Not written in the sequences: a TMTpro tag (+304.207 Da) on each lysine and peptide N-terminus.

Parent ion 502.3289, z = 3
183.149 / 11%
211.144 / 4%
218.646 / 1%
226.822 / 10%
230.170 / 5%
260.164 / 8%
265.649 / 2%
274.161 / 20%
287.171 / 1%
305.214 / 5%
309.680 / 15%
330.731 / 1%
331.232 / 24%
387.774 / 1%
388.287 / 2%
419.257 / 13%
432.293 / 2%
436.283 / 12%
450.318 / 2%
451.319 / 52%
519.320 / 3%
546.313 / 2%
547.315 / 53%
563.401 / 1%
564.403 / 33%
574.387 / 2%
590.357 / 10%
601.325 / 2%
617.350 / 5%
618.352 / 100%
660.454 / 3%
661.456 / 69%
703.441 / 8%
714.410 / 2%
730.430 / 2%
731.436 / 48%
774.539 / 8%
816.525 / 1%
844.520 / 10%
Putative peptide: NQAILPLK
Probability correct: 99%
Mods: only the fixed ones; Elemental formula: C57[13C]14H123N13[15N]4O17; Monoisotopic mass: 1503.9634 Da; Precursor mass error: +1.0 ppm; Matched intensity: 83%; Bond coverage: 7 of 7; Precursor neutral mass: 1503.965 Da; Order taken from the database: none
Peaks accounted for:
- 618.352: b3
- 661.456: y3
- 547.315: b2
- 451.319: y1
- 731.436: b4
- 564.403: y2
- 331.232: y3 2+
- 419.257: b1
- 183.149: int LP-CO
- 590.357: a3
- 844.520: b5
- 774.539: y4
- 703.441: a4
- 305.214: whole tag
- 211.144: int LP
- 519.320: a2
- 601.325: b3-NH3
- 714.410: b4-NH3
- 816.525: a5
- 387.774: y4 2+

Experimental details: The protease here was trypsin. Note that the instrument was Orbitrap Fusion Lumos.